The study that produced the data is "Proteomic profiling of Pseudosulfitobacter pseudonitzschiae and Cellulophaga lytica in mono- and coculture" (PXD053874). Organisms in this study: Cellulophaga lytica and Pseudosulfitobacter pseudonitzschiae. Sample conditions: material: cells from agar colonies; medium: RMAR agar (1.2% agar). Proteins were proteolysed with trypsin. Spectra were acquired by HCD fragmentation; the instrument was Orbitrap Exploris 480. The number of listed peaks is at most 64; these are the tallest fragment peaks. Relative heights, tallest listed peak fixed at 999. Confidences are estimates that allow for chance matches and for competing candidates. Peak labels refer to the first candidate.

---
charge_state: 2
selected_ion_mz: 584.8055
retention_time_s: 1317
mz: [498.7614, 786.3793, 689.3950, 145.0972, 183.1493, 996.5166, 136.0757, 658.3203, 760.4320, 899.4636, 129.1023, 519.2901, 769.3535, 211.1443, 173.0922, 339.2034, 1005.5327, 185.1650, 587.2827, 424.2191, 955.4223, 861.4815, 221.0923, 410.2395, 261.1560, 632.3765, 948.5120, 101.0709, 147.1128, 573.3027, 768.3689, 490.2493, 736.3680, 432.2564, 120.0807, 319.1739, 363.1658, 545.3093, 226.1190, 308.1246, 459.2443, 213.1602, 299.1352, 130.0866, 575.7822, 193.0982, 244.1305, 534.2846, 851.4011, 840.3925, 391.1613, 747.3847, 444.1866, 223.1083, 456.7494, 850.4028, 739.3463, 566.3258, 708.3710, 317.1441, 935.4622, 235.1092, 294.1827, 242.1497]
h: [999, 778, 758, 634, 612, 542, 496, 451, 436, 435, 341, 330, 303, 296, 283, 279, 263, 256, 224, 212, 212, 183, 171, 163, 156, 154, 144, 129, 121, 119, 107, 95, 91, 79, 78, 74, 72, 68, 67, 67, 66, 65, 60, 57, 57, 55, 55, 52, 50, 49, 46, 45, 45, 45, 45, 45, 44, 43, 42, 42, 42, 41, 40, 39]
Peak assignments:
147.1128,y1 +K
261.1560,y2 +N
424.2191,y3 +Y
587.2827,y4 +Y
658.3203,y5 +A
786.3793,y6 +Q
899.4636,y7 +L
996.5166,y8 +P
498.7614,y8++
534.2846,y9++ +A
173.0922,b2 +TA
129.1023,y1-H2O
130.0866,y1-NH3
244.1305,y2-NH3
769.3535,y6-NH3
490.2493,y8-NH3++
145.0972,a2
242.1497,a3
183.1493,int PL-CO
211.1443,int PL
235.1092,int AY
339.2034,int PLQ
363.1658,int QAY
410.2395,int APLQ
573.3027,int PLQAY
736.3680,int PLQAYY
101.0709,Q immonium
136.0757,Y immonium
Candidates, best first: {"TAPLQAYYNK": "99%"}
Modifications: none
Monoisotopic mass: 1167.5924 Da
Intensity explained: 65%
Protein match: Adenylate kinase (adk, F0REF9)
Position in protein: 332-341